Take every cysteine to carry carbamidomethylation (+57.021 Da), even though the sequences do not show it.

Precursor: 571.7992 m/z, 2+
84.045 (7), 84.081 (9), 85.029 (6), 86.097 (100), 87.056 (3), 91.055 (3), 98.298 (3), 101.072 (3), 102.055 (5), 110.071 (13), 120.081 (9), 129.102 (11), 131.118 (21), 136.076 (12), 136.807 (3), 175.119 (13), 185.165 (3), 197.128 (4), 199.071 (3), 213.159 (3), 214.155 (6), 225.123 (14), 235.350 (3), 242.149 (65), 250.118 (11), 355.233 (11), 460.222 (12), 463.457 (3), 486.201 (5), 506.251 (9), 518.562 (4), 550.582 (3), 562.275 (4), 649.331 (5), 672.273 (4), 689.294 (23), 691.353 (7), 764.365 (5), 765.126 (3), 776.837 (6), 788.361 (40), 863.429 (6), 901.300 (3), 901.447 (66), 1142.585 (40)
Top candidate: IQIVNDNGNR
Probability: 0.99
Formula: C46H79N17O17 | Calculated monoisotopic mass: 1141.5840 Da | Precursor error: -0.1 ppm | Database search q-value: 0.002 | Measured neutral mass: 1141.584 Da | Cleavage: one end was not made by the enzyme
Explained peaks: {"imm. L/I": 86.097, "y8": 901.447, "b2": 242.149, "y7": 788.361, "parent": 1142.585, "y6": 689.294, "b2-NH3": 225.123, "y1": 175.119, "y4": 460.222, "b3": 355.233, "y9-H2O++": 506.251, "imm. Q-NH3": 84.045, "a2": 214.155, "y6-NH3": 672.273, "imm. Q": 101.072, "internal-IV-CO": 185.165, "internal-IV": 213.159, "imm. N": 87.056}

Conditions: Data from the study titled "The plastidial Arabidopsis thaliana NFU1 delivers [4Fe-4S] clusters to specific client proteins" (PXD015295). organism=Arabidopsis thaliana. Sample conditions: material: seedlings; time: 14 days; extract: anti-GFP co-immunoprecipitate. The protease used was trypsin. Mass spectrometer used: Q Exactive. Charge deconvolution was applied to those fragments whose charge was readable.